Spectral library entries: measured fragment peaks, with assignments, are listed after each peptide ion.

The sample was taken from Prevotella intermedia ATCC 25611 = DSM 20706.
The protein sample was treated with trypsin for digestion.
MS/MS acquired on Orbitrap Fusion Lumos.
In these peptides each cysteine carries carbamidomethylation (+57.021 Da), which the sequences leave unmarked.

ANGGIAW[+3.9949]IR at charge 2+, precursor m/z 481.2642
84.0441 <4> 84.0803 <14> 86.0960 <45>[immonium L/I] 86.8862 <5>
89.0703 <5> 100.1117 <18> 108.6727 <5> 110.0709 <7>
111.2528 <5> 120.0803 <13> 128.5117 <4> 129.1018 <29>
130.0860 <6> 136.0751 <15> 141.0653 <15> 143.1173 <6>[internal GI-28]
143.3940 <4> 147.1123 <15> 154.5785 <4> 157.1327 <5>
158.0919 <10>[a2] 164.0086 <5> 169.0603 <7>[b2-17] 171.1124 <6>[internal GI]
172.0708 <7>[internal NG] 175.1184 <22>[y1] 178.2464 <17> 185.0916 <20>
185.3608 <5> 186.0867 <20>[b2] 201.1227 <8> 213.0865 <24>
228.1332 <4>[internal GGI] 229.1174 <10> 255.1082 <11> 277.0360 <5>
283.1031 <26>[b4-17] 285.3069 <5> 288.2030 <11>[y2] 300.1293 <5>[b4]
351.1663 <7> 368.1924 <13> 396.1883 <6>[b5-17] 399.2319 <4>
405.7166 <7> 419.7153 <6> 422.2756 <7> 461.2500 <8>[y3-17]
472.2626 <5>[precursor-18^2] 478.2756 <19>[y3] 488.4884 <5> 537.3027 <11>
549.3141 <100>[y4] 563.3146 <5> 579.2887 <6> 636.3687 <11>
662.3979 <20>[y5] 719.4185 <24>[y6] 728.1564 <5> 749.4543 <9>
776.4417 <62>[y7] 855.4453 <7> 866.0239 <5> 903.0851 <5>
966.8459 <5>
Certainty: probable